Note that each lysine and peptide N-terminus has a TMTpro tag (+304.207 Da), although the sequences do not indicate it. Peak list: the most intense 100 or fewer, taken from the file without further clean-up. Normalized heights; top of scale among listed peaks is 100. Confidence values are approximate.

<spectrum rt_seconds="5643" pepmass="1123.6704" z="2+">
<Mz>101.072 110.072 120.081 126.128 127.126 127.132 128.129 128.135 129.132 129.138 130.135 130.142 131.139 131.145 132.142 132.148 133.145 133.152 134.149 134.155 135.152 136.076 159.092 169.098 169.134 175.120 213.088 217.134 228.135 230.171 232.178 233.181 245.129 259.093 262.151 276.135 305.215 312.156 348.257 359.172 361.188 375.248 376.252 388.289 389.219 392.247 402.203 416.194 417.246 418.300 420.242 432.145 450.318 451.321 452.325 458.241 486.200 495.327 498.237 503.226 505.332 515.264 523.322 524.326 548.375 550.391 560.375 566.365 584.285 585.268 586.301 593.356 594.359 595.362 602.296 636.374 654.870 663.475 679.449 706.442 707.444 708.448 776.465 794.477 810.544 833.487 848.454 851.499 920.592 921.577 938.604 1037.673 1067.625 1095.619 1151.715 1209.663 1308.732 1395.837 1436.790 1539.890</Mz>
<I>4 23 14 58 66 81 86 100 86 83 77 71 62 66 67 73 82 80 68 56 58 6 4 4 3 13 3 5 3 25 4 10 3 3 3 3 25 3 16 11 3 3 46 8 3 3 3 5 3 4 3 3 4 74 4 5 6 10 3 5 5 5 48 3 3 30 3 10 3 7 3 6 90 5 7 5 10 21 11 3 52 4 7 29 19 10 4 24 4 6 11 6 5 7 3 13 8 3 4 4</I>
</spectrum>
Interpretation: AFAISGPFNVQFLVK (99%)
Modified residues: only the fixed ones | Calculated monoisotopic mass: 2245.3120 Da | Precursor error: +6.3 ppm | Backbone bonds with an ion: 13 of 14 | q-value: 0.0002 | Protein match: Carbamoyl-phosphate synthase [ammonia], mitochondrial (Cps1, Q8C196) | Position in protein: 1233-1247 | Taxon: Mus musculus | Order not fixed by the main ion series: P7-F8
Fragment matches:
101.072  immonium Q
120.081  immonium F
126.128  reporter ion
127.126  reporter ion
127.132  reporter ion
128.129  reporter ion
128.135  reporter ion
129.132  reporter ion
129.138  reporter ion
130.135  reporter ion
130.142  reporter ion
131.139  reporter ion
131.145  reporter ion
132.142  reporter ion
132.148  reporter ion
133.145  reporter ion
133.152  reporter ion
134.149  reporter ion
134.155  reporter ion
135.152  reporter ion
217.134  int. PF-CO
228.135  int. VQ
245.129  int. PF
276.135  int. QF
305.215  intact tag
348.257  a1+
359.172  int. PFN
361.188  int. FNV
376.252  b1+
389.219  int. QFL
416.194  int. GPFN
451.321  y1+
452.325  y1+ iso1
458.241  int. PFNV
495.327  a2+
523.322  b2+
524.326  b2+ iso1
550.391  y2+
566.365  a3+
586.301  int. PFNVQ
594.359  b3+
595.362  b3+ iso1
663.475  y3+
679.449  a4+
707.444  b4+
708.448  b4+ iso1
776.465  b5-H2O+
794.477  b5+
810.544  y4+
833.487  b6-H2O+
851.499  b6+
921.577  y5-NH3+
938.604  y5+
1037.673  y6+
1067.625  a8+
1095.619  b8+
1151.715  y7+
1209.663  b9+
1308.732  b10+
1395.837  y9+
1436.790  b11+
1539.890  y11+

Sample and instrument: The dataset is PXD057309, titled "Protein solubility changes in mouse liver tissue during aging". Species sampled: Mus musculus. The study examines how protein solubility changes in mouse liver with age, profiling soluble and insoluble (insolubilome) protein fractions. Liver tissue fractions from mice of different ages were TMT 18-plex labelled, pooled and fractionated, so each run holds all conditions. Conditions of this sample: run type: fraction series; material: liver; fraction: 40. Enzyme: trypsin. These are HCD spectra acquired on Orbitrap Exploris 480.